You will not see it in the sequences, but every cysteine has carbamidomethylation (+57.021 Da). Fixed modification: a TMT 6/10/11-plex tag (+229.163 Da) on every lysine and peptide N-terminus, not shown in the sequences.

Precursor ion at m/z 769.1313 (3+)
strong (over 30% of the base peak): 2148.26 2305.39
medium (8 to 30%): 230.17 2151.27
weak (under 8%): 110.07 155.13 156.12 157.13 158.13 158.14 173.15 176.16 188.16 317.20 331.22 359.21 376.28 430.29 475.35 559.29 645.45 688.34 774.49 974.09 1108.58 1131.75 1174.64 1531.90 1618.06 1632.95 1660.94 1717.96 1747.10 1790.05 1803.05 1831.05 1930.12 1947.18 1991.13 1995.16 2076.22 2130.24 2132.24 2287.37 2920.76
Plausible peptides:
- EAEEKEKEGIVK (confidence 99%)
PTMs: only the fixed ones
Calculated monoisotopic mass: 2304.3712 Da
Precursor mass error: +0.4 ppm
Explained intensity: 59%
Backbone bonds with an ion: 9 of 11
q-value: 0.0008
Measured neutral mass: 2304.372 Da
Peak assignments:
376.28  y1
475.35  y2
645.45  y4
774.49  y5
1131.75  y6
1618.06  y8
1747.10  y9
1947.18  y11
974.09  y11^2
359.21  b1
559.29  b3
688.34  b4
1174.64  b6
1531.90  b7
1660.94  b8
1717.96  b9
1831.05  b10
1930.12  b11
331.22  a1
1632.95  a8
1803.05  a10
2305.39  prec
230.17  cleaved tag

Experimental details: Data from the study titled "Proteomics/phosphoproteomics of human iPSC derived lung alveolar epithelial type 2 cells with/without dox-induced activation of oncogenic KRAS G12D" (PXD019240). Source organism: Homo sapiens. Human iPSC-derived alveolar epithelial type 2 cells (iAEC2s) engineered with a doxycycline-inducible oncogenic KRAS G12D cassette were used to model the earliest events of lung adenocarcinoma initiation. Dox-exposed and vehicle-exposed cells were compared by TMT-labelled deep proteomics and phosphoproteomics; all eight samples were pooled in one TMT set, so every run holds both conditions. Sample details: strain: iPSC line with NKX2-1 GFP and SFTPC tdTomato reporters; material: iPSC-derived alveolar epithelial type 2 cells; genotype: doxycycline-inducible KRAS G12D in AAVS1; extract: whole proteome; tmt mix: doxycycline vs vehicle. The protease here was trypsin. MS used: Q Exactive HF-X. Fragments with a clear isotope pattern were recalculated as singly charged ions.